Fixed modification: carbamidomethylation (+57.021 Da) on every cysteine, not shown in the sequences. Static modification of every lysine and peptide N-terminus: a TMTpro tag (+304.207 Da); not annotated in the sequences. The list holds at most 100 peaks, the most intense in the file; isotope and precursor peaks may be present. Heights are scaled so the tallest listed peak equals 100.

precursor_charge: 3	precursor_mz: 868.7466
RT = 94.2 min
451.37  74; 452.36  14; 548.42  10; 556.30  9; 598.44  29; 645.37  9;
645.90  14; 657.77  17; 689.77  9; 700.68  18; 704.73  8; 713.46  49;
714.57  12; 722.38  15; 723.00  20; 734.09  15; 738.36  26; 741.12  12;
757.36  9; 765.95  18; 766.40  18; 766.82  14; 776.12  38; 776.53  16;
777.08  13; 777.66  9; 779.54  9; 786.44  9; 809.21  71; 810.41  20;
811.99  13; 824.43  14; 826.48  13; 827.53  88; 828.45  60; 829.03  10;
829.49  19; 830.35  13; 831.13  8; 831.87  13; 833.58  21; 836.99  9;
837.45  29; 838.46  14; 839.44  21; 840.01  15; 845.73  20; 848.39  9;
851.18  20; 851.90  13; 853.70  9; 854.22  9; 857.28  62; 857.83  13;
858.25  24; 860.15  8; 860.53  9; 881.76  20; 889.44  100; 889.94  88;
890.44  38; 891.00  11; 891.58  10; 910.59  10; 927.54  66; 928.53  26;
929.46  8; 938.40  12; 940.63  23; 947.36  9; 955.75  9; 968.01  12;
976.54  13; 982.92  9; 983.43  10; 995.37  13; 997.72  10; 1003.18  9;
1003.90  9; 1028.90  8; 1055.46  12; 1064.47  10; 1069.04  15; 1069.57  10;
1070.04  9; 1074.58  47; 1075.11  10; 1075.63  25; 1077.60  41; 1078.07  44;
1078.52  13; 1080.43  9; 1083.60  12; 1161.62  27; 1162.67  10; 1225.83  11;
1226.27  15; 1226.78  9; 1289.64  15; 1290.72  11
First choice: CESFVFSGCDGNLNN[Deamidated]FK (0.80) / CESFVFSGCDGNLN[Deamidated]NFK (0.15)
Neutral mass: 2603.218 Da
Interpreted peaks (top candidate): 451.37 = y1 | 598.44 = y2 | 713.46 = y3 | 827.53 = y4 | 940.63 = y5 | 722.38 = y10(2+) | 765.95 = y11(2+) | 839.44 = y12(2+) | 927.54 = b5 | 1074.58 = b6 | 1161.62 = b7 | 776.12 = b11(2+) | 1077.60 = b16(2+) | 452.36 = y1 M+1 | 714.57 = y3 M+1 | 928.53 = b5 M+1 | 1162.67 = b7 M+1

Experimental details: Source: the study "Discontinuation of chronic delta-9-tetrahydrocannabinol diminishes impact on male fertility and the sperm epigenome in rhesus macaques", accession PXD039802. Sample species: Macaca mulatta. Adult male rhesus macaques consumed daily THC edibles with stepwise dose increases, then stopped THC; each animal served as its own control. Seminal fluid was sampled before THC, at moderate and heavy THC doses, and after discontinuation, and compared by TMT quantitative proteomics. Experimental condition: run type: fraction series; material: seminal fluid; mixed conditions: pre-THC, moderate THC, heavy THC and post-discontinuation samples plus pooled reference. Enzyme: trypsin. Which instrument? Orbitrap Fusion. Low-resolution MS/MS; allow 0.5 m/z on fragment masses.